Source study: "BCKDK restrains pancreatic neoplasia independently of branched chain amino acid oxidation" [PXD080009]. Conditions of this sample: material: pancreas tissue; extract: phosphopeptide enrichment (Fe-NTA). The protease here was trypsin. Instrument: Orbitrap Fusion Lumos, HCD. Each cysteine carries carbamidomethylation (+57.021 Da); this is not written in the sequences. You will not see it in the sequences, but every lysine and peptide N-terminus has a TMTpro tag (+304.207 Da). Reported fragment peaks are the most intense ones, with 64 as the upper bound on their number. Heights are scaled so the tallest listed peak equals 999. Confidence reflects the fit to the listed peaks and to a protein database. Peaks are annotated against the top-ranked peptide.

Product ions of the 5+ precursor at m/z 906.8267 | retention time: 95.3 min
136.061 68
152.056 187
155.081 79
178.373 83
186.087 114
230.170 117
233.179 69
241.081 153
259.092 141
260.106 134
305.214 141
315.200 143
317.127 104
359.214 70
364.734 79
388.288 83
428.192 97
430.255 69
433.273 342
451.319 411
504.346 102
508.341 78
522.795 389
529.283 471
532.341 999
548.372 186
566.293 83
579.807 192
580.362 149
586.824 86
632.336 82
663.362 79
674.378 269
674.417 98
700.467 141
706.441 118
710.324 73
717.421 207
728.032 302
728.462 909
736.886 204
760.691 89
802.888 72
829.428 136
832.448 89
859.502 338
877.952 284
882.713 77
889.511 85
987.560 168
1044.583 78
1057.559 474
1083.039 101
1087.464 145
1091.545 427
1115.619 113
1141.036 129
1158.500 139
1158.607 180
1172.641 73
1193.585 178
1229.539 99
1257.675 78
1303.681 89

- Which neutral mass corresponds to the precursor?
  The expression (m/z − 1.00728) × 5 evaluates to 4529.097 Da.

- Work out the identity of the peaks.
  {"451.319": "y1 +K", "580.362": "y2 +E", "717.421": "y3 +H", "359.214": "y3^2", "832.448": "y4 +D", "1057.559": "y6 +PQ", "529.283": "y6^2", "1158.607": "y7 +T", "579.807": "y7^2", "1257.675": "y8 +V", "736.886": "y10^2 +SQ", "829.428": "y12^2 +GQ", "877.952": "y13^2 +P", "760.691": "y18^3", "433.273": "b1 +Q", "532.341": "b2 +V", "728.462": "b4 +PV", "859.502": "b5 +M", "987.560": "b6 +Q", "1044.583": "b7 +G", "1115.619": "b8 +A", "1172.641": "b9 +G", "1303.681": "b10 +M", "1091.545": "y18-H3PO4^2", "504.346": "a2", "700.467": "a4", "155.081": "int(PG)", "186.087": "int(QG)", "260.106": "int(MQ)", "317.127": "int(MQG)", "305.214": "whole tag"}

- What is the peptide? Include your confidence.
  QVPVMQGAGMQGASM[Oxidation]QGGSQPGGFS[Phospho]PGQSQVTPQDHEK
Probability: 85%
Competing matches: QVPVMQGAGM[Oxidation]QGASMQGGSQPGGFS[Phospho]PGQSQVTPQDHEK, probability 5%

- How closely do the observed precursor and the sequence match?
  Taking 906.8285 as the calculated m/z, the error equals -2.0 ppm.

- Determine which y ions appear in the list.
  y1, y2, y3, y4, y6, y7, y8, y10, y12, y13 and y18.